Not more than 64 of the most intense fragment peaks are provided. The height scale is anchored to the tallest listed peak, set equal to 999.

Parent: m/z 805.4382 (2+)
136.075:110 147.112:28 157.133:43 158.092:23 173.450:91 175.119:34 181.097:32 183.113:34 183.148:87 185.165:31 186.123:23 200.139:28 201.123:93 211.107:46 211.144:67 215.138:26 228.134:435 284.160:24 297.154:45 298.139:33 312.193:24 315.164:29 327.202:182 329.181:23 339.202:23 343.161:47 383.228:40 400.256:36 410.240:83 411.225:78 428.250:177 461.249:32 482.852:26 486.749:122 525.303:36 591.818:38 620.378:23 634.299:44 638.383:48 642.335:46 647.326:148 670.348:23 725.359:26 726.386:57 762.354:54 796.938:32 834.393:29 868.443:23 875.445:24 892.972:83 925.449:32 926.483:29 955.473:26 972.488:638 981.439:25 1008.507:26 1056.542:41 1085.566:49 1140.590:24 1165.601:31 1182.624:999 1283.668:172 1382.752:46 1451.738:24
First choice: LNVTPIPIDWTANR (confidence 99%)
Modified residues: none | Molecular formula: C73H116N20O21 | Monoisotopic mass: 1608.8624 Da | Explained intensity: 78% | Backbone bonds with an ion: 10 of 13 | Protein: ABC transporter, permease protein (CLOSTASPAR_01592, C0CX71) | Location: 144-157 | Observed mass: 1608.862 Da | Residues whose order the peaks leave open: L1-N2, T11-N13
Ions assigned:
136.075 110 ?
147.112 28 ?
157.133 43 ?
158.092 23 y1-NH3
173.450 91 ?
175.119 34 y1
181.097 32 ?
183.113 34 internal VT-H2O
183.148 87 internal PI-CO
185.165 31 ?
186.123 23 ?
200.139 28 a2
201.123 93 internal VT
211.107 46 b2-NH3
211.144 67 internal PI
215.138 26 ?
228.134 435 b2
284.160 24 ?
297.154 45 internal NVT-H2O
298.139 33 ?
312.193 24 internal TPI
315.164 29 internal NVT
327.202 182 b3
329.181 23 ?
339.202 23 ?
343.161 47 ?
383.228 40 ?
400.256 36 a4
410.240 83 b4-H2O
411.225 78 b4-NH3
428.250 177 b4
461.249 32 y4
482.852 26 ?
486.749 122 y8++
525.303 36 b5
591.818 38 y10++
620.378 23 b6-H2O
634.299 44 ?
638.383 48 b6
642.335 46 y11++
647.326 148 y5
670.348 23 ?
725.359 26 ?
726.386 57 ?
762.354 54 y6
796.938 32 ?
834.393 29 ?
868.443 23 ?
875.445 24 y7
892.972 83 ?
925.449 32 ?
926.483 29 ?
955.473 26 y8-NH3
972.488 638 y8
981.439 25 ?
1008.507 26 ?
1056.542 41 ?
1085.566 49 y9
1140.590 24 ?
1165.601 31 y10-NH3
1182.624 999 y10
1283.668 172 y11
1382.752 46 y12
1451.738 24 ?

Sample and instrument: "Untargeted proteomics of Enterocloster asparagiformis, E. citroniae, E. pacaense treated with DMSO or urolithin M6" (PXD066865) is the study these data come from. Recorded for this sample: material: cell lysate; treatment: vehicle (DMSO); time: 4 h. Digestion of the proteins employed trypsin. The mass spectrometer used for acquisition was Orbitrap Fusion.